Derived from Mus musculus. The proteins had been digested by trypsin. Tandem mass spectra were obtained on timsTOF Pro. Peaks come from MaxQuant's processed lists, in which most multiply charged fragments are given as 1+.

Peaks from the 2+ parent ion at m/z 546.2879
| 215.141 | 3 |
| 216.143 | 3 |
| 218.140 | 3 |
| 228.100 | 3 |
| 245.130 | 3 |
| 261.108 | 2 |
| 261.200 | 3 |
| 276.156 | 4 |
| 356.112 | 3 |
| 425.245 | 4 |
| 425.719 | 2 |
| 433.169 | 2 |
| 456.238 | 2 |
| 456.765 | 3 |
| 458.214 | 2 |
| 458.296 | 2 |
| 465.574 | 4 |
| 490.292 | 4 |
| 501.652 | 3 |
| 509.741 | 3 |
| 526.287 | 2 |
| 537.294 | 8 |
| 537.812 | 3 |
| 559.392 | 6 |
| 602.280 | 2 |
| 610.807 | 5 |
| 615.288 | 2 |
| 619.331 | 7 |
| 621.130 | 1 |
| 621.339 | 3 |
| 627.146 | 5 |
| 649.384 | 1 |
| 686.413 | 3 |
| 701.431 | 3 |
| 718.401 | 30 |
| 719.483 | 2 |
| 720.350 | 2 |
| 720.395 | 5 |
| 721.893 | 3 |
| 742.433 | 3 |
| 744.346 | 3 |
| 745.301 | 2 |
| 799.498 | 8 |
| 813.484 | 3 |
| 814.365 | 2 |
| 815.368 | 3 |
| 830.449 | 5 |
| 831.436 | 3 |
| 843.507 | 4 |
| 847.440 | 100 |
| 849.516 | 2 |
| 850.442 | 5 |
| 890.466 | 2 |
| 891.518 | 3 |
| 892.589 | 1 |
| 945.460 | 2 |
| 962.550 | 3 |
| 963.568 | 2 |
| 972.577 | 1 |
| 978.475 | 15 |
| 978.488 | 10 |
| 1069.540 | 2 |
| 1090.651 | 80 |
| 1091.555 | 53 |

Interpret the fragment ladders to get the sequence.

The neutral mass calculated from the precursor m/z 546.2879 and charge 2+ is 1090.561 Da.

y series, C-terminal end first, starting from the mass of water plus a proton (19.018):
y2 276.156: +257.138 = a gap that fits E + K, or R + T (order open)
y ion 490.292: +214.136 = a gap that fits L/I + T (order open)
y ion 619.331: +129.039 = E
y ion 718.401: +99.070 = V
y ion 847.440: +129.039 = E
y ion 978.488: +131.048 = M
From the final y ion to the whole peptide (MH+): 113.08 = L/I

Beginning at a proton (1.007), read the b ions from the N-terminus:
b2 245.130: +244.123 = a gap that fits F + P, or L/I + M (order open)
b ion 602.280: +357.150 = residues left unassigned
b ion 945.460: +343.180 = residues left unassigned
The gap from the last b ion to the whole peptide (MH+, less water) is 128.10, which corresponds to K

Joining the ladders at b 945.460 and y 276.156: 129.04 = E

These steps get as far as LMEVE<gap 214.136>EK, leaving the gaps open. Leu and Ile weigh the same, so both are written L.

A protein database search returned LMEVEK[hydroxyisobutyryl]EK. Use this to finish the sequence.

The gap of 214.136 is K[hydroxyisobutyryl], calculated 214.132.
Whole peptide: calculated 1090.558 Da, measured 1090.561.

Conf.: 90%
Peak identities: b2 245.130, y2 276.156, y3 490.292, b5 602.280, y4 619.331, y5 718.401, y6 847.440, b7 945.460, y7 978.488